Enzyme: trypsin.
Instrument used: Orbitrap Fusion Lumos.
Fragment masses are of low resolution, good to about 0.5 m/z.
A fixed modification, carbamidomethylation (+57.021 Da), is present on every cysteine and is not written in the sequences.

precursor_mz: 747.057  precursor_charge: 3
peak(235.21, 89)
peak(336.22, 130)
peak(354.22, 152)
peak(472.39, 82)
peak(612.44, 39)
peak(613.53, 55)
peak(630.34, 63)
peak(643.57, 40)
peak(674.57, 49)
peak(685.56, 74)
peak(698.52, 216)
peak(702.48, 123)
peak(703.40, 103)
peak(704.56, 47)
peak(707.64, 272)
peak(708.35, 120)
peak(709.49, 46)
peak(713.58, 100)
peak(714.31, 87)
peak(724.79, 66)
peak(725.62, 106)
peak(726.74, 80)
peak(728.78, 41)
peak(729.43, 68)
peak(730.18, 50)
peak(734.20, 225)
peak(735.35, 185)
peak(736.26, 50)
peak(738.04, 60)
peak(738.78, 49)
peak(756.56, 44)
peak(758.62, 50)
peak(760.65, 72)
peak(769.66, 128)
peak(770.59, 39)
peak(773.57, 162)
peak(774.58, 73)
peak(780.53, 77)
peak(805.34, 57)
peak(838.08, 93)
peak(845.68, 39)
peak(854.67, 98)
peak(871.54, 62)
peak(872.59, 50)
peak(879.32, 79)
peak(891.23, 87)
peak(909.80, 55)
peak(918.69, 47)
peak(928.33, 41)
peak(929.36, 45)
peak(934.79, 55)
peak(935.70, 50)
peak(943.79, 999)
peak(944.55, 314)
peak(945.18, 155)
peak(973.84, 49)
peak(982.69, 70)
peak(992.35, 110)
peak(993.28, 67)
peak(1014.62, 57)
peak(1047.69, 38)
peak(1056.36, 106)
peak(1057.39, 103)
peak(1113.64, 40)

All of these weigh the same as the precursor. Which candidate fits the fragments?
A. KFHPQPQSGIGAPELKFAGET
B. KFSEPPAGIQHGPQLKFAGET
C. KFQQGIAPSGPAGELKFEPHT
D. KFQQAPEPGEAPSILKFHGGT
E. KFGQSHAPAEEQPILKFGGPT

It's C: KFQQGIAPSGPAGELKFEPHT. Compare the matched b and y ions: 4 for A, 5 for B, 20 for C, 7 for D and 8 for E.

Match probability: 99%
Interpreted peaks:
336.22 → y3-H2O
354.22 → y3
613.53 → y11²⁺
630.34 → y5
702.48 → b6
707.64 → b20³⁺
734.20 → y14²⁺
758.62 → y6
769.66 → y15²⁺
773.57 → b7
774.58 → b7 13C
854.67 → y17²⁺
871.54 → y7
879.32 → b17²⁺
918.69 → y18²⁺
943.79 → b18²⁺
992.35 → b19²⁺
1014.62 → b10
1056.36 → y20²⁺